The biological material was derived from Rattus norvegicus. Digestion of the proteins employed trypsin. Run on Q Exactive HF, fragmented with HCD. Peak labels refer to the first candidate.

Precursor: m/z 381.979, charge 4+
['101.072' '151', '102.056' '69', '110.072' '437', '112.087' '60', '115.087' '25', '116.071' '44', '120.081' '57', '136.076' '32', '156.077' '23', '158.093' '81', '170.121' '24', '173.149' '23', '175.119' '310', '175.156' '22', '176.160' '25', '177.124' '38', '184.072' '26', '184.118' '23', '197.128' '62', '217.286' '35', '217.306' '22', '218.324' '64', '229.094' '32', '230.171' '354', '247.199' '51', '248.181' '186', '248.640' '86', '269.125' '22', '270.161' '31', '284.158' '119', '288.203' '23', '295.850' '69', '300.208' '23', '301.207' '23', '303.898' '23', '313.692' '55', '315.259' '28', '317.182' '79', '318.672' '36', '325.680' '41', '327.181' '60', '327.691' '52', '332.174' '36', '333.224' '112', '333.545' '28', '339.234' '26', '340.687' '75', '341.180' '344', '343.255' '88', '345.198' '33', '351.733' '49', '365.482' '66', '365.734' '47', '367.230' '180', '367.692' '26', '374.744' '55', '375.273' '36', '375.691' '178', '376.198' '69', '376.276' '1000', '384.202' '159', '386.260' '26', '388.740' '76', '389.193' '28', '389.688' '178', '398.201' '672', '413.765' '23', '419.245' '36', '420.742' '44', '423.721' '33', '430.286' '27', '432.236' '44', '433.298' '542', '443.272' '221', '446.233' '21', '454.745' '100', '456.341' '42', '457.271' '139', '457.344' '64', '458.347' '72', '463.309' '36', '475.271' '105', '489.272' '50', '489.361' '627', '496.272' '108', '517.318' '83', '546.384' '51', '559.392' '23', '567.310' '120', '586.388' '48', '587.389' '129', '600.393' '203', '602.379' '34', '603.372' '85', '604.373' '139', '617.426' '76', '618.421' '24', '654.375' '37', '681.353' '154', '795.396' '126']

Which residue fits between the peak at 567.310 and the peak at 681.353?
The difference is 114.043, which corresponds to asparagine (N), residue mass 114.043.

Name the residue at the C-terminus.
The residue is lysine (K).

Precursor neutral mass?
The expression (m/z − 1.00728) × 4 evaluates to 1523.887 Da.

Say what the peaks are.
376.276 is y1 +K[TMT6plex], 489.361 is y2 +L, 617.426 is y3 +Q, 367.230 is b1 +[TMT6plex]-H, 184.118 is b1++, 496.272 is b2 +E, 248.640 is b2++, 567.310 is b3 +A, 284.158 is b3++, 681.353 is b4 +N, 341.180 is b4++, 795.396 is b5 +N, 398.201 is b5++, 454.745 is b6++ +L, 600.393 is y3-NH3, 332.174 is b4-H2O++, 389.193 is b5-H2O++, 389.688 is b5-NH3++, 446.233 is b6-NH3++, 339.234 is a1, 229.094 is int(NN), 101.072 is immonium Q, 102.056 is immonium E, 110.072 is immonium H, 230.171 is tag ion

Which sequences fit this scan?
1. [TMT6plex]-HEANNLQLK[TMT6plex] (prob. 99%)

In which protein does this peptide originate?
Stress-induced-phosphoprotein 1 (Stip1, O35814), residues 101 to 109.

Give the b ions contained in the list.
b1, b2, b3, b4, b5 and b6.

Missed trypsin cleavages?
The peptide contains none.

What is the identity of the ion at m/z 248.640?
m/z: 248.640 | Ion: b2++ | Description: the first 2 residues (HE), charge 2+